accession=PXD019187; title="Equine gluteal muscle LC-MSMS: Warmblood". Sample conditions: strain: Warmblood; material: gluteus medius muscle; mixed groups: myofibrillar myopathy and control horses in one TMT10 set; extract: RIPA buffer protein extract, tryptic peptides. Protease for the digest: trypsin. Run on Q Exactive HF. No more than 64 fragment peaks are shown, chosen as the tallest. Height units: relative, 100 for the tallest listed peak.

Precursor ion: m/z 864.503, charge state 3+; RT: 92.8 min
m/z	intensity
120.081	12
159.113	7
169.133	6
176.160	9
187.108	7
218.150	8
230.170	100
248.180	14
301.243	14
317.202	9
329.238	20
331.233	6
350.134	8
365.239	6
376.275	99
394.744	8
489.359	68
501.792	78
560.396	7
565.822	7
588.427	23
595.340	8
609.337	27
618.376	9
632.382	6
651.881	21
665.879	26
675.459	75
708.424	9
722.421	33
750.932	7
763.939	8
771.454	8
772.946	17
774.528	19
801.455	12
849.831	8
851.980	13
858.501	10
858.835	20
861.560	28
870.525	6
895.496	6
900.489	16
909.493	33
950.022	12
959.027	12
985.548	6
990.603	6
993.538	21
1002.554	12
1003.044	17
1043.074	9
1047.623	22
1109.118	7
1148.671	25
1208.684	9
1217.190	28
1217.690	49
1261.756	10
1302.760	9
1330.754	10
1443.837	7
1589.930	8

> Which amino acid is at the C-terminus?
Lysine, K.

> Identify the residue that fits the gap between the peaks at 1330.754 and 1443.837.
With a residue mass of 113.084, leucine or isoleucine (L/I) matches the gap of 113.083.

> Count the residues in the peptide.
A total of 20 residues.

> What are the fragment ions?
{"159.11": "int SV-28", "187.11": "int SV", "230.17": "cleaved tag", "317.20": "b_1", "376.28": "y_1", "394.74": "b_5^2", "489.36": "y_2", "501.79": "b_7^2", "565.82": "b_8^2", "588.43": "y_3", "609.34": "b_9^2", "632.38": "b_4", "665.88": "b_10^2", "675.46": "y_4", "722.42": "b_11^2", "763.94": "b_12-18^2", "771.45": "b_5-17", "772.95": "b_12^2", "774.53": "y_5", "801.46": "b_13^2", "858.50": "precursor-18^3", "858.84": "precursor-17^3", "861.56": "y_6", "870.53": "b_6-17", "900.49": "b_15-18^2", "909.49": "b_15^2", "950.02": "b_16-18^2", "959.03": "b_16^2", "985.55": "b_7-17", "990.60": "y_7", "993.54": "b_17-18^2", "1043.07": "b_18-18^2", "1047.62": "y_8", "1148.67": "y_9", "1261.76": "y_10", "1302.76": "a_10", "1330.75": "b_10", "1443.84": "b_11", "1589.93": "y_13"}

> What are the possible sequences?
{"(tmt)-STTLRVDQSILTGESVSVIK(tmt)": "99%"}

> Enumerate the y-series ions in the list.
y1, y2, y3, y4, y5, y6, y7, y8, y9, y10 and y13.

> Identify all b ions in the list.
b1, b4, b5, b7, b8, b9, b10, b11, b12, b13, b15 and b16.

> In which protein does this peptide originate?
Calcium-transporting ATPase (ATP2A2, Q257U4), residues 170 to 189; the same sequence is also encoded elsewhere (other genes: 1).